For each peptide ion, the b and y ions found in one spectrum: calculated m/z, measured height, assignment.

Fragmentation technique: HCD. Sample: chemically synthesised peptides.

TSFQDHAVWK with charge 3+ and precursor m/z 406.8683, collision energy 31
• (147.113 91) (y1)
• (189.087 100) (b2)
• (320.682 2) (y5++)
• (333.192 44) (y2)
• (378.195 15) (y6++)
• (432.261 12) (y3)
• (442.225 20) (y7++)
• (503.298 13) (y4)
• (515.759 72) (y8++)
• (559.275 50) (y9++)
• (640.357 14) (y5)
• (716.300 1) (b6)
• (755.383 38) (y6)
• (787.337 2) (b7)
• (883.442 15) (y7)
• (886.405 1) (b8)

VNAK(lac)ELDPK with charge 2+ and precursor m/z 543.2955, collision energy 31
• (147.113 56) (y1)
• (214.119 32) (b2)
• (244.166 100) (y2)
• (285.156 29) (b3)
• (359.193 5) (y3)
• (436.740 4) (y7++)
• (472.277 6) (y4)
• (485.272 5) (b4)
• (493.761 3) (y8++)
• (601.319 11) (y5)
• (614.314 3) (b5)
• (801.435 14) (y6)
• (872.472 23) (y7)
• (986.515 11) (y8)

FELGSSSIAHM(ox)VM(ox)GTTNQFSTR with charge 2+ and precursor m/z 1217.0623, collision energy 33
• (175.119 91) (y1)
• (276.167 24) (y2)
• (277.118 91) (b2)
• (363.199 42) (y3)
• (390.202 23) (b3)
• (510.267 39) (y4)
• (638.326 20) (y5)
• (752.369 33) (y6)
• (853.416 59) (y7)
• (892.441 19) (b9)
• (954.464 32) (y8)
• (1011.485 100) (y9)
• (1029.500 85) (b10)
• (1158.521 26) (y10)
• (1176.535 77) (b11)
• (1257.589 43) (y11)
• (1612.721 22) (y14)

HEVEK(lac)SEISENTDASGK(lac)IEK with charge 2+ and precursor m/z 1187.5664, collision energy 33
• (267.109 100) (b2)
• (276.155 19) (y2)
• (366.177 44) (b3)
• (389.239 34) (y3)
• (495.220 49) (b4)
• (589.356 24) (y4)
• (646.377 41) (y5)
• (695.336 53) (b5)
• (733.409 18) (y6)
• (782.368 27) (b6)
• (804.446 36) (y7)
• (893.392 28) (b16++)
• (911.411 44) (b7)
• (1024.495 46) (b8)
• (1263.606 20) (y11)
• (1350.638 44) (y12)
• (1679.797 32) (y15)

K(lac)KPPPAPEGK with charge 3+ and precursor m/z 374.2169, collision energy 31
• (147.113 72) (y1)
• (204.134 30) (y2)
• (213.639 3) (b3++)
• (215.618 33) (y4++)
• (262.166 37) (b4++)
• (299.663 4) (y6++)
• (310.692 14) (b5++)
• (329.218 35) (b2)
• (333.177 28) (y3)
• (346.211 11) (b6++)
• (348.190 15) (y7++)
• (396.716 1) (y8++)
• (426.271 18) (b3)
• (430.230 100) (y4)
• (501.267 16) (y5)
• (523.324 19) (b4)
• (598.320 37) (y6)
• (691.414 7) (b6)
• (695.372 1) (y7)

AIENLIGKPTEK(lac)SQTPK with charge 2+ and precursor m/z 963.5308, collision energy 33
• (147.113 19) (y1)
• (185.128 25) (b2)
• (244.166 55) (y2)
• (314.171 8) (b3)
• (345.213 13) (y3)
• (428.214 44) (b4)
• (541.298 53) (b5)
• (560.304 8) (y5)
• (654.382 10) (b6)
• (760.420 13) (y6)
• (871.470 11) (y15++)
• (1087.563 100) (y9)
• (1215.658 14) (y10)
• (1272.679 80) (y11)
• (1385.763 33) (y12)

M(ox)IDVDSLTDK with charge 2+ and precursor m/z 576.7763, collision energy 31
• (147.113 30) (y1)
• (261.127 41) (b2)
• (262.140 26) (y2)
• (363.187 36) (y3)
• (376.154 22) (b3)
• (475.222 6) (b4)
• (476.271 7) (y4)
• (563.304 31) (y5)
• (590.249 2) (b5)
• (677.281 1) (b6)
• (678.330 34) (y6)
• (777.399 32) (y7)
• (892.426 100) (y8)
• (1005.510 14) (y9)
• (1006.440 3) (b9)

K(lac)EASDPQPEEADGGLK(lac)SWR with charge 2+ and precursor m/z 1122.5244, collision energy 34
• (175.119 9) (y1)
• (330.166 32) (b2)
• (361.198 5) (y2)
• (401.203 27) (b3)
• (448.230 15) (y3)
• (488.235 6) (b4)
• (603.262 21) (b5)
• (648.346 9) (y4)
• (708.841 7) (y12++)
• (761.430 3) (y5)
• (821.397 3) (y14++)
• (828.373 6) (b7)
• (875.473 48) (y7)
• (990.500 14) (y8)
• (1061.537 18) (y9)
• (1190.580 11) (y10)
• (1319.623 5) (y11)
• (1416.675 100) (y12)
• (1544.734 4) (y13)
• (1641.787 52) (y14)
• (1843.846 3) (y16)

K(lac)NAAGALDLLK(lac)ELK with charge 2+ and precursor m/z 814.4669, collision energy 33
• (147.113 16) (y1)
• (260.197 16) (y2)
• (315.166 93) (b2)
• (386.203 100) (b3)
• (389.239 12) (y3)
• (457.241 11) (b4)
• (514.262 3) (b5)
• (585.299 3) (b6)
• (589.356 41) (y4)
• (702.440 20) (y5)
• (813.410 2) (b8)
• (815.524 31) (y6)
• (926.494 2) (b9)
• (930.551 44) (y7)
• (1039.578 3) (b10)
• (1043.635 34) (y8)
• (1114.672 18) (y9)
• (1171.693 94) (y10)
• (1242.730 67) (y11)
• (1313.767 57) (y12)
• (1427.810 18) (y13)